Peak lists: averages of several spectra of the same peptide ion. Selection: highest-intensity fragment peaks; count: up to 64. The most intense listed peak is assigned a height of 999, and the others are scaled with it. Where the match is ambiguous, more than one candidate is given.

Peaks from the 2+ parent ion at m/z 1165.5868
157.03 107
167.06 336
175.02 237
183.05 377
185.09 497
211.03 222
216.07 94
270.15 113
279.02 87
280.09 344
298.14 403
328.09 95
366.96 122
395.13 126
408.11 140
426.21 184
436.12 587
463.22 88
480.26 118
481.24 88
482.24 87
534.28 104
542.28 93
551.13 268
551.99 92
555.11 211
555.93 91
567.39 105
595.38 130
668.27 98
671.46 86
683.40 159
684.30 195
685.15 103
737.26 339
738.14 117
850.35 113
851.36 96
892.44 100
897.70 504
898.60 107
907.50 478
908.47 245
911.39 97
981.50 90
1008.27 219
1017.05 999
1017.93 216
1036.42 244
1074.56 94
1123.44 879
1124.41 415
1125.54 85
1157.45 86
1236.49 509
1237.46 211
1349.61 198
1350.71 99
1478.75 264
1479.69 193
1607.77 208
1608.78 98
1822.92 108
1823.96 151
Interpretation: PSIPLSQEELLSEGLWDFNR (0.99)
Molecular formula: C105H160N26O34
Monoisotopic mass: 2329.1590 Da
Backbone bonds with an ion: 17 of 19
Order taken from the database: P1-S2, F18-N19
Fragment ions: a2 or y1-H2O 157.03, b2-H2O 167.06, y1 175.02, b2 185.09, a3 270.15, b3-H2O 280.09, b3 298.14, b4 395.13, y3 436.12, a5 480.26, y4 551.13, y4 iso1 551.99, b6 595.38, y5 737.26, y5 iso1 738.14, y6 850.35, y7 907.50, y7 iso1 908.47, b9 981.50, y17^2+ 1017.05, y8 1036.42, y9 1123.44, y9 iso1 1124.41, y10 1236.49, y10 iso1 1237.46, y11 1349.61, y11 iso1 1350.71, y12 1478.75, y12 iso1 1479.69, y13 1607.77, y13 iso1 1608.78, y15 1822.92, y15 iso1 1823.96

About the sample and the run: The analysed material came from Zea mays. Spectra were acquired by HCD fragmentation. Expect fragment mass errors of up to 0.5 m/z.